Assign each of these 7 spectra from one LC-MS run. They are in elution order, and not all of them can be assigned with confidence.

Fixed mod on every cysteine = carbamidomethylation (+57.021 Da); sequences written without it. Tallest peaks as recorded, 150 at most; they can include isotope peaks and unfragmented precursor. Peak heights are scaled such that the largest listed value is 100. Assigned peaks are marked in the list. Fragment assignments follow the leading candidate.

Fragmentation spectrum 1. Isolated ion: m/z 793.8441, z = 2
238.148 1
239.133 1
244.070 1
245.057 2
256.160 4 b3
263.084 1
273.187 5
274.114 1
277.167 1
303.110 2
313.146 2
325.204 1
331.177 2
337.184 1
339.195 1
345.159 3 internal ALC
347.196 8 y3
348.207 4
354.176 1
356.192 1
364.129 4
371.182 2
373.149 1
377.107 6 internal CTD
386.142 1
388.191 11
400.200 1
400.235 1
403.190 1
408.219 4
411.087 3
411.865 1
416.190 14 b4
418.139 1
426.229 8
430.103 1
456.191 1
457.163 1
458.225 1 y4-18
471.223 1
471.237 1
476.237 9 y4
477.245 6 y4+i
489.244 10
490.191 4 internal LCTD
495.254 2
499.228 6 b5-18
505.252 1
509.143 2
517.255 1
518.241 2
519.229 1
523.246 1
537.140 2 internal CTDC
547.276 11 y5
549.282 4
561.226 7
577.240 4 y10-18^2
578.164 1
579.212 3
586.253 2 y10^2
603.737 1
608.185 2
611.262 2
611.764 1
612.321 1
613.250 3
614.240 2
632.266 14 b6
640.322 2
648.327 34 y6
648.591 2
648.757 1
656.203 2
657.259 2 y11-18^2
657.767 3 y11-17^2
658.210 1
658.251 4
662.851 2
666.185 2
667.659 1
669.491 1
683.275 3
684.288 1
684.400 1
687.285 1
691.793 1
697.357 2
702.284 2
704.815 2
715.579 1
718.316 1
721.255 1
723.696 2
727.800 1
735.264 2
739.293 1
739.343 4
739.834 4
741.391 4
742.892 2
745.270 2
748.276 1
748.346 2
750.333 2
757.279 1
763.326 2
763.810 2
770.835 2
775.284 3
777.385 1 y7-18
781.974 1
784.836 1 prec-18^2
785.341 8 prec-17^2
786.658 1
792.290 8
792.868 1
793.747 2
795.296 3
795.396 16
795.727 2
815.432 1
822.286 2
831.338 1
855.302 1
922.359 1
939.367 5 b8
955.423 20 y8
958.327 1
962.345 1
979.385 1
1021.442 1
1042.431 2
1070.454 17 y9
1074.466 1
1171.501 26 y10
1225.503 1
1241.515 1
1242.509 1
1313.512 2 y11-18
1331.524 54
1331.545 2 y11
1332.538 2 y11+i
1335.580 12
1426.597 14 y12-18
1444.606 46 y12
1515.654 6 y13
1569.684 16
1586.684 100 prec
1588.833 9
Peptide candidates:
#1 AALCTDCFTAEATR (prob. 99%)
Molecular formula: C64H103N19O24S2 | Calculated monoisotopic mass: 1585.6865 Da | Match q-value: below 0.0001 | Stretches of unproven order: C7-F8, A12-R14

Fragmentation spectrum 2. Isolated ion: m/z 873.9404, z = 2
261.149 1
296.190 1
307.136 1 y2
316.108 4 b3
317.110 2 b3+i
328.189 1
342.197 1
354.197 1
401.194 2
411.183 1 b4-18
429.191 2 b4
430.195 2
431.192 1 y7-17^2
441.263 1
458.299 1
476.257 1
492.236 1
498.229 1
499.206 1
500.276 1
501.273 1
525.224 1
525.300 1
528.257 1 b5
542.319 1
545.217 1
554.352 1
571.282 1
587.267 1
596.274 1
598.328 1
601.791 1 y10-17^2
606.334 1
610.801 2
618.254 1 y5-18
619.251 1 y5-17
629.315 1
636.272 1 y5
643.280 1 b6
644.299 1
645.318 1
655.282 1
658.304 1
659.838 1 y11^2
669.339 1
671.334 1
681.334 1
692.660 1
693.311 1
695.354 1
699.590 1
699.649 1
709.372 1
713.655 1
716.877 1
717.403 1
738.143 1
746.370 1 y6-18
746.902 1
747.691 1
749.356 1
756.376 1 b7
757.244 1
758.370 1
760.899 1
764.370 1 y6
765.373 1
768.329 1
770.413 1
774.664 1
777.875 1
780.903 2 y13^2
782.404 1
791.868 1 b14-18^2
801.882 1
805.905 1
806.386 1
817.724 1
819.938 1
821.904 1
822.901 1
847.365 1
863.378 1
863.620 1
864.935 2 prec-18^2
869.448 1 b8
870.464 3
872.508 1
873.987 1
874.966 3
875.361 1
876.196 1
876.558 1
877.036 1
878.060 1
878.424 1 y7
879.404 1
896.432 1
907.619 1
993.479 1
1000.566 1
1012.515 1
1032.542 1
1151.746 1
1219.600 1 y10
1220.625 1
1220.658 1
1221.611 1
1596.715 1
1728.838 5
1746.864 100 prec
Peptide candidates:
#1 GEEIVDLINKNTNCK (prob. 90%)
Molecular formula: C72H123N21O27S | Calculated monoisotopic mass: 1745.8618 Da | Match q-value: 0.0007 | Stretches of unproven order: G1-E2, N11-N13, C14-K15

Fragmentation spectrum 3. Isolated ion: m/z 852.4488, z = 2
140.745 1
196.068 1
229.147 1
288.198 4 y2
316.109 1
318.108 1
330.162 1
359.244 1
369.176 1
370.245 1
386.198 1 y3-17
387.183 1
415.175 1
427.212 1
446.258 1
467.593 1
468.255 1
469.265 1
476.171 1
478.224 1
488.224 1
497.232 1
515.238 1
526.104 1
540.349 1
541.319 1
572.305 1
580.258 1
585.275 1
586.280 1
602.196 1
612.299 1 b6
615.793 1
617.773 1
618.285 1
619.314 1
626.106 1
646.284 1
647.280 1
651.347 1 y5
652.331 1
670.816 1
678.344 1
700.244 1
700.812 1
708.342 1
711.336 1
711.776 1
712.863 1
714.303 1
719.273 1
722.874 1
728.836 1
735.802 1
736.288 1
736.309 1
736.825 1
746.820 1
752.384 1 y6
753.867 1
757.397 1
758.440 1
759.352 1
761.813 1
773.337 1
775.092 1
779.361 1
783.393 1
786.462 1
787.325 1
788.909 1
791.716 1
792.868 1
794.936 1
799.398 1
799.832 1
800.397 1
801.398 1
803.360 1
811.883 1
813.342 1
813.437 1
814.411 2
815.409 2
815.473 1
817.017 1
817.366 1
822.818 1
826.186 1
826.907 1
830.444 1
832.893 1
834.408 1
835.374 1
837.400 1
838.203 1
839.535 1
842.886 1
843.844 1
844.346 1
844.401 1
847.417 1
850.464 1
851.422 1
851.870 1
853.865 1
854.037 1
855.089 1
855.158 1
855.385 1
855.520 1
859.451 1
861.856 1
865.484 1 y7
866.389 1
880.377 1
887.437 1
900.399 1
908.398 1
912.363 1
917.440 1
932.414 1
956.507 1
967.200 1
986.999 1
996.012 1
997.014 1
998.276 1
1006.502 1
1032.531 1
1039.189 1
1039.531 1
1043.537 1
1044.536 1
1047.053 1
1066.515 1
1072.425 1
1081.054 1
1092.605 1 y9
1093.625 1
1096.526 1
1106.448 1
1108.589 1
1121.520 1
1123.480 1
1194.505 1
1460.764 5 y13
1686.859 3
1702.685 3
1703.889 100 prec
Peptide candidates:
#1 KDPVGDQVITTFDIR (prob. 60%)
#2 another sequence or form (prob. 40%)

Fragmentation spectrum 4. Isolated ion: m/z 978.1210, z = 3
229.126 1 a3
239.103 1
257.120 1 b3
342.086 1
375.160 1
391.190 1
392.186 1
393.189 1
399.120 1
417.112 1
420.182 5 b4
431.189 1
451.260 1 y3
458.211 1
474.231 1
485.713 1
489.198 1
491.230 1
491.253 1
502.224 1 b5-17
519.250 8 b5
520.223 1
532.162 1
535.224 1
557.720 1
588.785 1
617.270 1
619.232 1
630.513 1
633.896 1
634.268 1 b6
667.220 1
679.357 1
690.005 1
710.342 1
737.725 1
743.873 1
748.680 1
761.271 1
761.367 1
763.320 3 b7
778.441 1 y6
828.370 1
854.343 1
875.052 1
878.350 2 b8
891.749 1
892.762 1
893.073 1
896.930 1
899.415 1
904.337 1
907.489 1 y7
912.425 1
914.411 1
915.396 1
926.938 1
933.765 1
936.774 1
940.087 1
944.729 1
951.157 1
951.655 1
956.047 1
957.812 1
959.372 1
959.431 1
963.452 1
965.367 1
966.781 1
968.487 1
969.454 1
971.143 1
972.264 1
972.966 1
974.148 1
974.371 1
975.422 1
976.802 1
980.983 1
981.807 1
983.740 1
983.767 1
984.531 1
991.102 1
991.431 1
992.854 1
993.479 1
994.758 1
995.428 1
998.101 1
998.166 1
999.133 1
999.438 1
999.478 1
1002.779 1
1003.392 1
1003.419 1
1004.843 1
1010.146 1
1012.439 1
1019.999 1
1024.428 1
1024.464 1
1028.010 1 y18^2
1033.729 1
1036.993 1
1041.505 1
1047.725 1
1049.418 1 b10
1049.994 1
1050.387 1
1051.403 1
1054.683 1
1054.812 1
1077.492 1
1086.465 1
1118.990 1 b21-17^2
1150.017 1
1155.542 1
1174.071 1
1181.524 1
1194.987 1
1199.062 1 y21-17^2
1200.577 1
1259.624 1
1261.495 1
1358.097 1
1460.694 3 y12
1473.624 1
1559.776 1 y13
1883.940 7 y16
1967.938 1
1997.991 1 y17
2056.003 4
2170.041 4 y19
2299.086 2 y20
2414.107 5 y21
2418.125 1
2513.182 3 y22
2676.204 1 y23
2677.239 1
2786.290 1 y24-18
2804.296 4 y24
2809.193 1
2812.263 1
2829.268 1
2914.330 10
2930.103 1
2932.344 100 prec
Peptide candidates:
#1 GAQYVDEDGNPNLVTDEHAEVIDYIR (prob. 90%)
Molecular formula: C126H190N34O47 | Calculated monoisotopic mass: 2931.3523 Da | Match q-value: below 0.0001 | Stretches of unproven order: G1-A2, P11-L13, T15-A19, V21-D23, Y24-R26

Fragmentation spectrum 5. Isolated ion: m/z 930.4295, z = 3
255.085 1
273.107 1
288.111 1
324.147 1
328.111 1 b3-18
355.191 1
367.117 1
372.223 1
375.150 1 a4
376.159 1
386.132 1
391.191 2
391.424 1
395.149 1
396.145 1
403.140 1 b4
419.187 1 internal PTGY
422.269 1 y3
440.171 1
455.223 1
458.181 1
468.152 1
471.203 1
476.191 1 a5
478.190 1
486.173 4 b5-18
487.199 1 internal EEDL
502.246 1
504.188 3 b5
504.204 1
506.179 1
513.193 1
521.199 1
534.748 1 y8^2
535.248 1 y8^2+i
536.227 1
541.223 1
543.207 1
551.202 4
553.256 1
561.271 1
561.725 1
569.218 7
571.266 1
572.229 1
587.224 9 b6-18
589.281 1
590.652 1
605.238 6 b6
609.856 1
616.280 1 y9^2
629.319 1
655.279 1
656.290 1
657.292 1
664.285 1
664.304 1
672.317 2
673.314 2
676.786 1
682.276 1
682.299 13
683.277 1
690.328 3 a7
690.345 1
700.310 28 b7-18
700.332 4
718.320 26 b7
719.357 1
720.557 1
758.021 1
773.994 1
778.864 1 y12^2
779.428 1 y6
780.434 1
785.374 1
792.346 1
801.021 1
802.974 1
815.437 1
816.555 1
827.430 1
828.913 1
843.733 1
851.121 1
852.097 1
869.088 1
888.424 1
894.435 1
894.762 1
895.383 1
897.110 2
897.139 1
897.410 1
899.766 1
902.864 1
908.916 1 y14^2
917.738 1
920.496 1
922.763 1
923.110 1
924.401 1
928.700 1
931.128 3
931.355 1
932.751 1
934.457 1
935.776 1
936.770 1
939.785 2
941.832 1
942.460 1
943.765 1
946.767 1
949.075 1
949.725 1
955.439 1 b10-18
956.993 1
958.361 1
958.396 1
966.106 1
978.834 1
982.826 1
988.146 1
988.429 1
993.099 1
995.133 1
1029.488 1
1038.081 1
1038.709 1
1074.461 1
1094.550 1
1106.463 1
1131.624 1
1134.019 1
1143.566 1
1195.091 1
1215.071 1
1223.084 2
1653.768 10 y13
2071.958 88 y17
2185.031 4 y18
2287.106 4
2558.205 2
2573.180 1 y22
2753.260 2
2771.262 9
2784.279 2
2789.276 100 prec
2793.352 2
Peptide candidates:
#1 ESEGTTIPTGYPPEVYCEEDLFKK (prob. 90%)
Molecular formula: C124H185N27O44S | Calculated monoisotopic mass: 2788.2789 Da | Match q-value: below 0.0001 | Stretches of unproven order: E1-S2, E3-G4, P8-G10, P13-V15, C17-E18, E19-L21, F22-K24

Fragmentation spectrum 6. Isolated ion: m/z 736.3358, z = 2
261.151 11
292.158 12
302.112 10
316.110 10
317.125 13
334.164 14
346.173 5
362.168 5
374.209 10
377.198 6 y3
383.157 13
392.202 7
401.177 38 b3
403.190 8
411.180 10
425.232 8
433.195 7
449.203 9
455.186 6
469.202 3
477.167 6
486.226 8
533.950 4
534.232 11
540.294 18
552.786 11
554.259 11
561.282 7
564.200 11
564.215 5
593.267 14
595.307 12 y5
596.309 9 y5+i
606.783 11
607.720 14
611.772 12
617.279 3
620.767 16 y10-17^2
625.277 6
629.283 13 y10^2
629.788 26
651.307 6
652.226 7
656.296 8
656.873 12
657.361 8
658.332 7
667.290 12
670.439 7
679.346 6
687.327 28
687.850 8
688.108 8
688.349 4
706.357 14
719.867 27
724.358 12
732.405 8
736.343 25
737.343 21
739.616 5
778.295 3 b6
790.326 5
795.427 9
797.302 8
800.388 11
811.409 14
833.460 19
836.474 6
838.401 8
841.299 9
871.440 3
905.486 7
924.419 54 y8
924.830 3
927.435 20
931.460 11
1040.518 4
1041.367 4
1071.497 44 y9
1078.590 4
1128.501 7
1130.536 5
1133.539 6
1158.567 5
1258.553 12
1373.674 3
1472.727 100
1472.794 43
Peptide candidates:
#1 VDWFDDVFATEK (prob. 99%)
Molecular formula: C69H94N14O22 | Calculated monoisotopic mass: 1470.6667 Da | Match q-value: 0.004 | Stretches of unproven order: V1-D2, F8-A9, T10-K12

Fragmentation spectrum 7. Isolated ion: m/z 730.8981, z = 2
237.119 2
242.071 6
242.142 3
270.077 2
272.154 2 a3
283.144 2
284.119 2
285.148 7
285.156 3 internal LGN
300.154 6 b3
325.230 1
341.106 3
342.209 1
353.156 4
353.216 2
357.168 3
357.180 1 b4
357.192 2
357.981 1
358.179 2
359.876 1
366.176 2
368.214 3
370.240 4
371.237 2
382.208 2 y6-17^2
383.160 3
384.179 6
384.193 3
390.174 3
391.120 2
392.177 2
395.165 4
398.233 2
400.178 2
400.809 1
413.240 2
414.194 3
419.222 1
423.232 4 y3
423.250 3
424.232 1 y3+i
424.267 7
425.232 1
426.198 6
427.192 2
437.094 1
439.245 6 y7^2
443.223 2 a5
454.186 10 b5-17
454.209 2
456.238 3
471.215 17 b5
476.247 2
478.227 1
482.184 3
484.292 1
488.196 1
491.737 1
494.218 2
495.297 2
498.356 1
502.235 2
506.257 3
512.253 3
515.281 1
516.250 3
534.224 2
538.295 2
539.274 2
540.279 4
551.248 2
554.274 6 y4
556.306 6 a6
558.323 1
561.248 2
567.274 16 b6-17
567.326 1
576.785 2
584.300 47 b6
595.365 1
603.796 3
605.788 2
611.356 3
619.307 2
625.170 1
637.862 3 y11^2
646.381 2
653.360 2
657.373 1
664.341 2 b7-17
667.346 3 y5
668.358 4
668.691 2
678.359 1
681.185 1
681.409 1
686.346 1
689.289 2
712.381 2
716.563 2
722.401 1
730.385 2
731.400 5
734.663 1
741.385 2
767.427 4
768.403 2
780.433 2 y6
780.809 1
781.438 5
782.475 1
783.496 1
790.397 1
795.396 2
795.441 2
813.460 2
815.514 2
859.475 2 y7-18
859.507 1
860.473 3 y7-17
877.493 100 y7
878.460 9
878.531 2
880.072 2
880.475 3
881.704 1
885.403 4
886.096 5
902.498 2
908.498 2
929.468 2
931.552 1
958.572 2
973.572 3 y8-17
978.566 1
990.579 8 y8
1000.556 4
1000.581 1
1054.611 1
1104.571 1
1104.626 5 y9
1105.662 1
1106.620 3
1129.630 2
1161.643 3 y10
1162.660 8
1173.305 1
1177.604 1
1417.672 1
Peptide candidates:
#1 DALGNIPILMTFR (prob. 99%)
Molecular formula: C66H109N17O18S | Calculated monoisotopic mass: 1459.7857 Da | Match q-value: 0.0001 | Stretches of unproven order: D1-A2, T11-R13

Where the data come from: The proteins had been digested by trypsin.